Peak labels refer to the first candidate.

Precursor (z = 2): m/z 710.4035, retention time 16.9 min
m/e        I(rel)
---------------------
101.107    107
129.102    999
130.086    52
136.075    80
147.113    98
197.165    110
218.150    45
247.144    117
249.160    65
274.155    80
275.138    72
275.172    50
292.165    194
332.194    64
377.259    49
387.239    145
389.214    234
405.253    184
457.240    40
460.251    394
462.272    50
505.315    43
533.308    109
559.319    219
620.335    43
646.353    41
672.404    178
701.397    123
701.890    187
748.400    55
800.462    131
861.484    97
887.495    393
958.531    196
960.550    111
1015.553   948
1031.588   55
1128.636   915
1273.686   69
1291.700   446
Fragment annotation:
- y1 +K, 147.113
- y2 +A, 218.150
- y3 +G, 275.172
- y4 +G, 332.194
- y5 +G, 389.214
- y6 +A, 460.251
- y7 +V, 559.319
- y8 +L, 672.404
- y9 +Q, 800.462
- y10 +S, 887.495
- y11 +A, 958.531
- y12 +G, 1015.553
- y13 +L, 1128.636
- y14 +Y, 1291.700
- y14^2+, 646.353
- b2 +KY, 292.165
- b3 +L, 405.253
- b4 +G, 462.272
- b5 +A, 533.308
- b6 +S, 620.335
- b7 +Q, 748.400
- b8 +L, 861.484
- b9 +V, 960.550
- b10 +A, 1031.588
- b14, 1273.686
- y1-18, 129.102
- y1-17, 130.086
- b2-18, 274.155
- b2-17, 275.138
- b3-18, 387.239
- a1, 101.107
- a5, 505.315
- p-18^2+, 701.397
- p-17^2+, 701.890
- immonium Y, 136.075
Best candidate: KYLGASQLVAGGGAK
P(correct): 99%
Explained intensity: 95% | Cleavages seen: 14 of 14 | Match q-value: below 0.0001 | Taxon: Akkermansia muciniphila | Observed mass: 1418.792 Da | Stretches of unproven order: none

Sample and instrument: Organism of origin: Akkermansia muciniphila ATCC BAA-835. Digested with trypsin. Note that the data were acquired on Orbitrap Exploris 480 with HCD fragmentation.